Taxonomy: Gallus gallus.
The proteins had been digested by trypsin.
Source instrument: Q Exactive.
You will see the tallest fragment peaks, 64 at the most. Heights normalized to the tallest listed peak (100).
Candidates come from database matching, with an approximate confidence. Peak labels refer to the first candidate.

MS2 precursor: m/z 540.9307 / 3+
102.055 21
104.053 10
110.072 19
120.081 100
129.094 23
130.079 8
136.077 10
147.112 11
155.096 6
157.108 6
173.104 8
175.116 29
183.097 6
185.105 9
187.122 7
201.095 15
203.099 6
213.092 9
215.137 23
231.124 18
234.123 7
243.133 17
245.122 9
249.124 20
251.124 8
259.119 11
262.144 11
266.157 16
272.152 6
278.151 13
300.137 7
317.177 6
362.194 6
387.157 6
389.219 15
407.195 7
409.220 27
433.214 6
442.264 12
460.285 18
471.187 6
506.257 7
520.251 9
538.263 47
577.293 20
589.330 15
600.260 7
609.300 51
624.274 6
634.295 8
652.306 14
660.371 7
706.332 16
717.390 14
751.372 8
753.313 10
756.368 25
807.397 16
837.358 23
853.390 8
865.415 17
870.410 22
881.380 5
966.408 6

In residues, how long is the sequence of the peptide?
It has 14 residues.

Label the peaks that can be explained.
y3 +FSR (409.220) | y4 +E (538.263) | y5 +A (609.300) | y6 +F (756.368) | y7 +N (870.410) | b6 (652.306) | b7 +V (751.372) | b8 +N (865.415) | b8²⁺ (433.214) | y1-H2O (157.108) | y2-NH3 (245.122) | y4-H2O (520.251) | y7-NH3 (853.390) | b3-H2O²⁺ (173.104) | b6-H2O (634.295) | int(PDSSVN) (600.260) | Imm-E (102.055) | Imm-H (110.072) | Imm-F (120.081)

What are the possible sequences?
1. KHPDSSVNFAEFSR 99%